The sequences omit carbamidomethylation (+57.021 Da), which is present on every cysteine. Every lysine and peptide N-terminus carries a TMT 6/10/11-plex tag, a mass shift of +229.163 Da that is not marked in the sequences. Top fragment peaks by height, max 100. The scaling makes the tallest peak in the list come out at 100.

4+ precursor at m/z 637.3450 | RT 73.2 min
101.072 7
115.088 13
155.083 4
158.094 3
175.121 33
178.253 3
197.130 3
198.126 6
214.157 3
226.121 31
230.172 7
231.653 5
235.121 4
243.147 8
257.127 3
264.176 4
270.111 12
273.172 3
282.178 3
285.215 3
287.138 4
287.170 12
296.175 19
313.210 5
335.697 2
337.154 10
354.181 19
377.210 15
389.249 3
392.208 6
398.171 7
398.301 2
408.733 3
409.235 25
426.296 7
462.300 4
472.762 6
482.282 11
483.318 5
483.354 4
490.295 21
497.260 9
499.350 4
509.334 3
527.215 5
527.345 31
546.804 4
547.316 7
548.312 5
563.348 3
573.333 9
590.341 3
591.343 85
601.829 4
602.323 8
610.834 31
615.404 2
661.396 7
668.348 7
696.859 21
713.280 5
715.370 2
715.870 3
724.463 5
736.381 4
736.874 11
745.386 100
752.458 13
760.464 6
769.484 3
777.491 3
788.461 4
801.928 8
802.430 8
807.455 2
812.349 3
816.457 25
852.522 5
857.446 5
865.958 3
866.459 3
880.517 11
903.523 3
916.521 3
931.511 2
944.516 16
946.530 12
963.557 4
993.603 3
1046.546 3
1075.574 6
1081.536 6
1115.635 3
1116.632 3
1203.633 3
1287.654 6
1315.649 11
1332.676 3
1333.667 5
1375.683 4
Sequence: M(ox)ITPQQLPGDQEGEVLRPHR (near certain, 99%)
Modifications: oxidation on M1
Bonds covered: 14 of 19
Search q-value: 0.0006
Taxon: Desulfitobacterium hafniense
Measured neutral mass: 2545.351 Da
Ion assignments:
175.121	y(1)
409.235	y(3)
777.491	y(6)
389.249	y(6)²⁺
963.557	y(8)
482.282	y(8)²⁺
546.804	y(9)²⁺
610.834	y(10)²⁺
668.348	y(11)²⁺
696.859	y(12)²⁺
745.386	y(13)²⁺
497.260	y(13)³⁺
801.928	y(14)²⁺
865.958	y(15)²⁺
377.210	b(1)
490.295	b(2)
591.343	b(3)
816.457	b(5)
944.516	b(6)
158.094	y(1)-NH3
392.208	y(3)-NH3
548.312	y(4)-NH3
661.396	y(5)-NH3
760.464	y(6)-NH3
946.530	y(8)-NH3
1075.574	y(9)-NH3
1203.633	y(10)-NH3
601.829	y(10)-H2O²⁺
602.323	y(10)-NH3²⁺
1375.683	y(12)-NH3
736.381	y(13)-H2O²⁺
736.874	y(13)-NH3²⁺
857.446	y(15)-NH3²⁺
426.296	b(2)-CH4SO
527.345	b(3)-CH4SO
573.333	b(3)-H2O
752.458	b(5)-CH4SO
880.517	b(6)-CH4SO
993.603	b(7)-CH4SO
462.300	a(2)
563.348	a(3)
788.461	a(5)
916.521	a(6)
155.083	PG internal
198.126	PQ-CO internal
226.121	PQ internal
235.121	PH internal
257.127	QQ internal
270.111	PGD internal
354.181	PQQ internal
398.171	PGDQ internal
527.215	PGDQE internal
101.072	imm(Q)
230.172	whole tag
802.430	y(14)²⁺ 13C
866.459	y(15)²⁺ 13C

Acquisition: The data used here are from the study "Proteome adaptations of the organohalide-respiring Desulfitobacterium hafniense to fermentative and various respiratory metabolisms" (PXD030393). The sample comes from Desulfitobacterium hafniense DCB-2. Recorded for this sample: strain: DCB-2; material: cells; extract: OFF-Gel peptide fraction; fraction: 06. Enzymatic digestion was performed using trypsin. Instrument: Orbitrap Fusion Lumos; fragmentation: HCD.